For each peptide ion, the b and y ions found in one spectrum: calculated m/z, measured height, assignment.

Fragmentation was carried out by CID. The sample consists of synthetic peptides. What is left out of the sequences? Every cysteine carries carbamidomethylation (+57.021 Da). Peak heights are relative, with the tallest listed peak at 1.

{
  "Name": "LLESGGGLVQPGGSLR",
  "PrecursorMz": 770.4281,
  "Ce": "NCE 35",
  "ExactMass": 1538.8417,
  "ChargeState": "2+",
  "x": [227.18,288.20,356.22,375.24,432.26,443.25,463.77,489.28,492.29,500.27,549.31,557.29,586.33,592.82,614.31,657.34,713.89,714.39,727.40,813.46,826.47,926.54,954.53,983.56,1040.58,1051.58,1097.61,1108.60,1165.62,1184.64,1252.65,1313.68,1365.74,1426.76],
  "intensity": [0.01,0.01,0.01,0.01,0.01,0.01,0.01,0.02,0.01,0.01,0.01,0.01,1.00,0.02,0.03,0.09,0.03,0.57,0.16,0.33,0.28,0.08,0.48,0.07,0.09,0.01,0.08,0.01,0.01,0.09,0.01,0.03,0.02,0.01],
  "annotation": ["b(2)","y(2)","b(3)","y(3)","y(4)","b(4)","y(9)++","y(5)","y(10)++","b(5)","y(12)++","b(6)","y(6)","y(13)++","b(7)","y(14)++","y(15)++","y(7)","b(8)","y(8)","b(9)","y(9)","b(10)","y(10)","y(11)","b(11)","y(12)","b(12)","b(13)","y(13)","b(14)","y(14)","b(15)","y(15)"]
}

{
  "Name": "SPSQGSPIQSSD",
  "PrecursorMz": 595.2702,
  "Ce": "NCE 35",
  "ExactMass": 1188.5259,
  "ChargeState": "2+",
  "x": [185.09,221.08,272.12,308.11,400.18,436.17,457.20,544.24,549.25,641.29,646.30,733.34,754.37,790.36,882.43,918.42,969.46,1005.45,1056.50],
  "intensity": [0.01,0.06,0.02,0.21,0.06,0.28,0.04,0.80,0.02,0.01,1.00,0.06,0.44,0.08,0.55,0.03,0.17,0.01,0.02],
  "annotation": ["b(2)","y(2)","b(3)","y(3)","b(4)","y(4)","b(5)","b(6)","y(5)","b(7)","y(6)","y(7)","b(8)","y(8)","b(9)","y(9)","b(10)","y(10)","b(11)"]
}

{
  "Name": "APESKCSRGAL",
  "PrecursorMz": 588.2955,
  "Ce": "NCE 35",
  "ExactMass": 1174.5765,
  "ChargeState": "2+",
  "x": [252.15,257.14,260.16,298.14,385.17,396.21,416.26,439.73,458.72,487.23,503.29,504.25,513.27,522.75,552.78,663.32,673.30,760.33,791.42,878.45,916.43,1007.49,1044.49],
  "intensity": [0.01,0.01,0.01,0.11,0.11,0.01,0.04,0.40,0.06,0.22,0.16,0.25,0.24,0.54,1.00,0.72,0.05,0.03,0.24,0.61,0.01,0.18,0.01],
  "annotation": ["y(5)++","b(5)++","y(3)","b(3)","b(4)","y(7)++","y(4)","y(8)++","b(8)++","b(9)++","y(5)","y(9)++","b(5)","b(10)++","y(10)++","y(6)","b(6)","b(7)","y(7)","y(8)","b(8)","y(9)","b(10)"]
}

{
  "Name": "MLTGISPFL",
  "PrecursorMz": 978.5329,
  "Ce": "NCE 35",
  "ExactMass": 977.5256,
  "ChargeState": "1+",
  "x": [279.17,346.18,376.22,403.20,463.26,516.29,576.34,603.32,633.36,700.37,734.41,847.44,847.49],
  "intensity": [0.04,0.01,0.39,0.04,0.88,0.13,0.04,0.82,0.12,0.06,0.71,1.00,1.00],
  "annotation": ["y(2)","b(3)","y(3)","b(4)","y(4)","b(5)","y(5)","b(6)","y(6)","b(7)","y(7)","b(8)","y(8)"]
}

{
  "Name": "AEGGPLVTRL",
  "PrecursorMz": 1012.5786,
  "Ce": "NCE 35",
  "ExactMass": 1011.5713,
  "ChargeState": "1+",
  "x": [315.13,389.25,412.18,488.32,525.27,601.40,624.34,698.46,725.38,755.48,812.50,881.48,941.54],
  "intensity": [0.01,0.01,0.01,0.01,0.04,0.01,0.03,0.03,0.01,0.03,1.00,0.11,0.01],
  "annotation": ["b(4)","y(3)","b(5)","y(4)","b(6)","y(5)","b(7)","y(6)","b(8)","y(7)","y(8)","b(9)","y(9)"]
}

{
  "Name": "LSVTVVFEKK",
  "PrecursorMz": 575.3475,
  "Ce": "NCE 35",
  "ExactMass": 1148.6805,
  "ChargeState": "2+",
  "x": [201.12,275.21,300.19,375.23,401.24,404.25,425.76,475.29,500.31,502.29,518.81,551.32,599.38,650.39,746.44,749.46,850.50,875.49,949.57,1003.58,1036.60],
  "intensity": [0.10,0.29,0.04,0.03,0.08,0.06,0.11,0.82,0.08,0.01,0.62,0.40,0.03,0.79,0.02,0.52,1.00,0.07,0.34,0.08,0.13],
  "annotation": ["b(2)","y(2)","b(3)","y(6)++","b(4)","y(3)","y(7)++","y(8)++","b(5)","b(9)++","y(9)++","y(4)","b(6)","y(5)","b(7)","y(6)","y(7)","b(8)","y(8)","b(9)","y(9)"]
}

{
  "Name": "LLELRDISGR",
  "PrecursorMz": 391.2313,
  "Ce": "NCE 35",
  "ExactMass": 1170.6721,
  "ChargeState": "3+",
  "x": [160.09,175.12,216.63,227.18,232.14,274.15,313.21,319.17,352.20,356.22,370.72,408.74,427.26,432.26,469.30,470.78,473.26,529.80,547.28,625.40,703.38,740.43,816.47,853.51],
  "intensity": [0.01,0.01,0.01,0.12,0.01,0.01,0.01,0.03,0.01,0.01,0.01,0.06,0.01,0.01,0.01,0.01,1.00,0.13,0.01,0.01,0.01,0.01,0.01,0.01],
  "annotation": ["y(3)++","y(1)","y(4)++","b(2)","y(2)","y(5)++","b(5)++","y(3)","y(6)++","b(3)","b(6)++","y(7)++","b(7)++","y(4)","b(4)","b(8)++","y(8)++","y(9)++","y(5)","b(5)","y(6)","b(6)","y(7)","b(7)"]
}

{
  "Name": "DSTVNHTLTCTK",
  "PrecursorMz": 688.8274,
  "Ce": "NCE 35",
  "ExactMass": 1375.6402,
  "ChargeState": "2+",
  "x": [203.07,248.16,304.11,362.19,378.17,403.18,408.19,430.72,434.71,485.24,487.74,509.24,517.23,537.27,565.25,587.80,615.77,622.32,631.31,654.28,723.37,755.33,860.43,868.42,969.46,974.47,1073.54,1129.49,1174.59,1230.54],
  "intensity": [0.01,0.05,0.04,0.01,0.01,0.03,0.16,0.04,0.01,0.01,0.19,0.37,0.02,0.11,0.01,0.20,0.02,0.41,1.00,0.18,0.47,0.11,0.40,0.16,0.09,0.72,0.10,0.07,0.03,0.05],
  "annotation": ["b(2)","y(2)","b(3)","y(6)++","b(7)++","b(4)","y(3)","y(7)++","b(8)++","b(9)++","y(8)++","y(4)","b(5)","y(9)++","b(10)++","y(10)++","b(11)++","y(5)","y(11)++","b(6)","y(6)","b(7)","y(7)","b(8)","b(9)","y(8)","y(9)","b(10)","y(10)","b(11)"]
}